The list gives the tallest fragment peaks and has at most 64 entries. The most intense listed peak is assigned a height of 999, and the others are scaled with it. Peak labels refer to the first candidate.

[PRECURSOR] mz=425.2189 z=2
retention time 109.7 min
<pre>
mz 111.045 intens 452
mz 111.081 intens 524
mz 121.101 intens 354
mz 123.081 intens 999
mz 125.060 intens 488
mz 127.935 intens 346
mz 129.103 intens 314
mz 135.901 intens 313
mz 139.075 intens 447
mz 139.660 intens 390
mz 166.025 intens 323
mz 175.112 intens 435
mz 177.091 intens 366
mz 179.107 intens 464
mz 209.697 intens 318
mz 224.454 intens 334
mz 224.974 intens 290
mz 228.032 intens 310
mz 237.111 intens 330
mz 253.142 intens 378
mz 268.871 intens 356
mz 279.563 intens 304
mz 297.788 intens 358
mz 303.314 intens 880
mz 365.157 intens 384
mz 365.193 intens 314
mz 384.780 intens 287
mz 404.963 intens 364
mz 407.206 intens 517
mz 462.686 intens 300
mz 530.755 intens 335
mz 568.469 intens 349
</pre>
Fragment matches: y3 407.206
Sequence: KQGETMR
Reliability: low, 60%
Other possibilities: none
Neutral mass: 848.423 Da

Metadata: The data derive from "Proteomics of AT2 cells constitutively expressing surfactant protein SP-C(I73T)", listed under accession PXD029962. Taxon: Mus musculus. The sample: strain: C57BL/6J; material: isolated lung alveolar type 2 cells; genotype: wild type (WT/CreERT). For digestion, trypsin was used. For these measurements the instrument was Q Exactive HF and fragmentation was done by HCD.